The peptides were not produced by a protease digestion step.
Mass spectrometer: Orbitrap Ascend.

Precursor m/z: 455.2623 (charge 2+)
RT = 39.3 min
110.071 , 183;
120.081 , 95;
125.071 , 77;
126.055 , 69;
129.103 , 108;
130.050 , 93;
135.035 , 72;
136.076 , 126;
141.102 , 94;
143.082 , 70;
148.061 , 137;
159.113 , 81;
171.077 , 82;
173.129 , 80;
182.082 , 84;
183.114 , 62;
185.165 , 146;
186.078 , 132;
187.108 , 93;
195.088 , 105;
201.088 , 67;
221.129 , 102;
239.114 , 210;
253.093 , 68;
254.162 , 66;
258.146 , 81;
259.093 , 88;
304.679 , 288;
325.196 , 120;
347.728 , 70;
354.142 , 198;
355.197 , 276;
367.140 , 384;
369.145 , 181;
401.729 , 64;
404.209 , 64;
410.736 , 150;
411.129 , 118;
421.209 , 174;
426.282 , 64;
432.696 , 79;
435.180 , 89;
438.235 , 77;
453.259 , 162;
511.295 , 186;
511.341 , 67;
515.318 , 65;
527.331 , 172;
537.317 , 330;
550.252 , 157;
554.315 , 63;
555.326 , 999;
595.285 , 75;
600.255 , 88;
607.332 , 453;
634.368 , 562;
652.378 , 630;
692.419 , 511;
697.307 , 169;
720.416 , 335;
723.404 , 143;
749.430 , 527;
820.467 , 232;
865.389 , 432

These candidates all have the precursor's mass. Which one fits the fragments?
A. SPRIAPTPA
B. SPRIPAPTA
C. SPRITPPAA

Answer: C

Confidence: very strong, 98%
Peak labels:
258.15: y3
355.20: y4
555.33: b5
652.38: b6
749.43: b7
820.47: b8
410.74: b8++
143.08: y2-H2O
438.24: y5-H2O
537.32: b5-H2O
634.37: b6-H2O
401.73: b8-H2O++
527.33: a5